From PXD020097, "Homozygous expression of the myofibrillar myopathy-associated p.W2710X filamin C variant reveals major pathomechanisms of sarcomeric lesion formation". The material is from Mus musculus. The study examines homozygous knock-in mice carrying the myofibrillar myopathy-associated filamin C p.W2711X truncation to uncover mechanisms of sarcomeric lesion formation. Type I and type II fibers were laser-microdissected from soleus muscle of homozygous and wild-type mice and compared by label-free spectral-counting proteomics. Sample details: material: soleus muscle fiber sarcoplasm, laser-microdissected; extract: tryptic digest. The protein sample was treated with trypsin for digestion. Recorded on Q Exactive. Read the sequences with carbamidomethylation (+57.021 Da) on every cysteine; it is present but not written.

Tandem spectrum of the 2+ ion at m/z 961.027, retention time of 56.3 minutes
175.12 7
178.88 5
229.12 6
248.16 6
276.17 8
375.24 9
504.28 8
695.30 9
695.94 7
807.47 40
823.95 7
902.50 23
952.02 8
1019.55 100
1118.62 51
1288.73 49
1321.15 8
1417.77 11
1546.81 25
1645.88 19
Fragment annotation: 175.12: y1+, 807.47: y6+, 1019.55: y8+, 1118.62: y9+, 1288.73: y11+, 1417.77: y12+, 1546.81: y13+, 1645.88: y14+, 276.17: b2+, 375.24: b3+, 504.28: b4+, 902.50: b8+, 952.02: prec-H2O++, 229.12: VE internal
Assignment: FKVEEGIVPDKEYVLR, 99%
PTMs: none
Calculated monoisotopic mass: 1920.0357 Da
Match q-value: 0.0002
Residues whose order the peaks leave open: F1-K2, G6-I7, P9-D10, K11-L15